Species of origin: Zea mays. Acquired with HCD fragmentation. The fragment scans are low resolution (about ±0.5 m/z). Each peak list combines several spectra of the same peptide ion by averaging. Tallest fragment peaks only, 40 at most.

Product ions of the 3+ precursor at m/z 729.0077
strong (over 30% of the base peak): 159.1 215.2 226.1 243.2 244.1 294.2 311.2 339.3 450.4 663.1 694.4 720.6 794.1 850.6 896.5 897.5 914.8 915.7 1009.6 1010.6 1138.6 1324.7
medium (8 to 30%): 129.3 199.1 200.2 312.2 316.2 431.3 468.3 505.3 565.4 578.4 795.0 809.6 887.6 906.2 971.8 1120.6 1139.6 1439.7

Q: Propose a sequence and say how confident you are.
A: ENIEIFDWELSDEDRFK
Match confidence: secure, 99%

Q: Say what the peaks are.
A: 159.1 is imm W; 226.1 is b2-H2O or y3++; 244.1 is b2; 294.2 is y2; 339.3 is b3-H2O; 431.3 is b7++; 450.4 is y3; 468.3 is b4-H2O; 505.3 is y8++; 565.4 is y4; 663.1 is y10++; 694.4 is y5; 720.6 is y11++; 794.1 is y12++; 809.6 is y6; 850.6 is y13++; 896.5 is y7; 897.5 is y7 isotope; 906.2 is y14-H2O++; 914.8 is y14++; 971.8 is y15++; 1009.6 is y8; 1010.6 is y8 isotope; 1120.6 is y9-H2O; 1138.6 is y9; 1139.6 is y9 isotope; 1324.7 is y10; 1439.7 is y11

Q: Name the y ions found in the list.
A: y2, y3, y4, y5, y6, y7, y8, y9, y10, y11, y12, y13, y14 and y15.